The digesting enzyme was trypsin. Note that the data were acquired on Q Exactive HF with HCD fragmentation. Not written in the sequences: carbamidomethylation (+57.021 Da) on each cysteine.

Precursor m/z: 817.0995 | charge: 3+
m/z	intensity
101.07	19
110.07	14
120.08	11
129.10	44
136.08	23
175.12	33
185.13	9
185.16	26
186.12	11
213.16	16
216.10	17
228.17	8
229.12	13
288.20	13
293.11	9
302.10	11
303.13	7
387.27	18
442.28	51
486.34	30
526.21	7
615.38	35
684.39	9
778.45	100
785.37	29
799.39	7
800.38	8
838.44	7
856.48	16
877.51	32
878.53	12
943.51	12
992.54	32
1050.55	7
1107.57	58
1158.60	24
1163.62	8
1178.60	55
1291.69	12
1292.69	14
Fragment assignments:
y(1) 175.12
y(2) 288.20
y(3) 387.27
y(4) 486.34
y(5) 615.38
y(6) 778.45
y(7) 877.51
y(8) 992.54
y(9) 1107.57
y(10) 1178.60
y(11) 1291.69
b(2) 228.17
b(6) 684.39
b(8) 856.48
b(9) 943.51
b(11) 1158.60
internal-LA 185.13
internal-VL-CO 185.16
internal-VL 213.16
internal-SQ 216.10
internal-LD 229.12
internal-YE 293.11
internal-ADD 302.10
internal-SSQ 303.13
immonium Q 101.07
immonium Y 136.08
y(11) 13C 1292.69
Best match: VKLDLDTASSQLADDVYEVVLR
P(correct): 99%
Modifications: none
Molecular formula: C107H177N27O38
Calculated mass: 2448.2748 Da
Intensity explained: 75%
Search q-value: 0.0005
Cleavage: one end was not made by the enzyme
Order not fixed by the main ion series: V1-K2, L3-D6, T7-A8, S10-Q11